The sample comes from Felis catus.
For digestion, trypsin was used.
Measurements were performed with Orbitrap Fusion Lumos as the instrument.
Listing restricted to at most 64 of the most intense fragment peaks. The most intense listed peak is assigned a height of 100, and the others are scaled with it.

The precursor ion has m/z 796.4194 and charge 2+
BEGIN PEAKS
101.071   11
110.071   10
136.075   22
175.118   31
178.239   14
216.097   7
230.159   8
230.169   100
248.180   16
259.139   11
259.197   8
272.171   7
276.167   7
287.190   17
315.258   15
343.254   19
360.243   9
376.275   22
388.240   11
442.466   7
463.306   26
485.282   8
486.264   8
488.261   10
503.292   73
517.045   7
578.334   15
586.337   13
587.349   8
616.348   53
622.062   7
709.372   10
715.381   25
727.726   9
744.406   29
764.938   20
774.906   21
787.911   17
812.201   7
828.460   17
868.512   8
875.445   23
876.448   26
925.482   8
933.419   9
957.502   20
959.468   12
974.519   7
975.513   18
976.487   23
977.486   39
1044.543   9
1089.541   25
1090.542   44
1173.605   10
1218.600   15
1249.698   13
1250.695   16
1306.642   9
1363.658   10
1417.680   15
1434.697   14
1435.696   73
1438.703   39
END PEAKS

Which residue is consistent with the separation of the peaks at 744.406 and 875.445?
The interval measures 131.039 and matches methionine (M), residue mass 131.040.

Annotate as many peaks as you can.
175.118 -> y1+ +R, 276.167 -> y2+ +T, 503.292 -> y4+ +QV, 976.487 -> y8+, 287.190 -> b1+ +[TMT6plex]-G, 388.240 -> b2+ +T, 616.348 -> b4+ +LD, 744.406 -> b5+ +Q, 875.445 -> b6+ +M, 974.519 -> b7+ +V, 1089.541 -> b8+ +D, 259.139 -> y2-NH3+, 485.282 -> y4-H2O+, 486.264 -> y4-NH3+, 959.468 -> y8-NH3+, 259.197 -> a1+, 360.243 -> a2+, 787.911 -> p-NH3++, 101.071 -> Imm-Q, 230.169 -> whole tag, 876.448 -> b6+ iso1

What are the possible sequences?
[TMT6plex]-GTLDQMVDQVTR [99%]